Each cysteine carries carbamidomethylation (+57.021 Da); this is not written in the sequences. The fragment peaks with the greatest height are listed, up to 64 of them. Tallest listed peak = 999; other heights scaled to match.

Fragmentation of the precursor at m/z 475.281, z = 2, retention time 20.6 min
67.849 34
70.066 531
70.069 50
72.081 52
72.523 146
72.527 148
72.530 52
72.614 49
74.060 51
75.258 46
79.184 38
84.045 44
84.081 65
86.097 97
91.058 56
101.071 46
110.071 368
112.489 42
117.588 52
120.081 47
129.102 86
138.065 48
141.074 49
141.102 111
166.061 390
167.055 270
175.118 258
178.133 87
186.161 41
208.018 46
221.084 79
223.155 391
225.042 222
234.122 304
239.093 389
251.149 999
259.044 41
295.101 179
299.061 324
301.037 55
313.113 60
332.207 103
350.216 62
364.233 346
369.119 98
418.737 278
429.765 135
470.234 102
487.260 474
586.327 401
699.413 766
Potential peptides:
1. LHLVPSQR (0.98)
Explained intensity: 57%
Cleavages seen: 5 of 7
Protein's organism: Nitrospira moscoviensis
Observed mass: 948.547 Da
Identified fragments:
67.849 34 unknown
70.066 531 immonium P
70.069 50 unknown
72.081 52 immonium V
72.523 146 unknown
72.527 148 unknown
72.530 52 unknown
72.614 49 unknown
74.060 51 unknown
75.258 46 unknown
79.184 38 unknown
84.045 44 immonium Q-NH3
84.081 65 unknown
86.097 97 immonium L/I
91.058 56 unknown
101.071 46 immonium Q
110.071 368 immonium H
112.489 42 unknown
117.588 52 unknown
120.081 47 unknown
129.102 86 unknown
138.065 48 unknown
141.074 49 unknown
141.102 111 unknown
166.061 390 unknown
167.055 270 unknown
175.118 258 y1
178.133 87 unknown
186.161 41 unknown
208.018 46 unknown
221.084 79 unknown
223.155 391 a2
225.042 222 unknown
234.122 304 unknown
239.093 389 unknown
251.149 999 b2
259.044 41 unknown
295.101 179 unknown
299.061 324 unknown
301.037 55 unknown
313.113 60 unknown
332.207 103 unknown
350.216 62 int(HLV)
364.233 346 b3
369.119 98 unknown
418.737 278 y7++
429.765 135 unknown
470.234 102 y4-NH3
487.260 474 y4
586.327 401 y5
699.413 766 y6

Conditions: In terms of species, the sample is from Nitrospira moscoviensis. The sample: run type: fraction series; strain: M-1; genome: NZ_CP011801.1; material: cells; medium: NOB mineral salts medium with nitrite; setting: membrane bioreactor, steady state; extract: soluble protein fraction, high pH reversed-phase fractionated; fraction: high pH fraction 5. Digestion was done with trypsin. Instrument of acquisition: Q Exactive.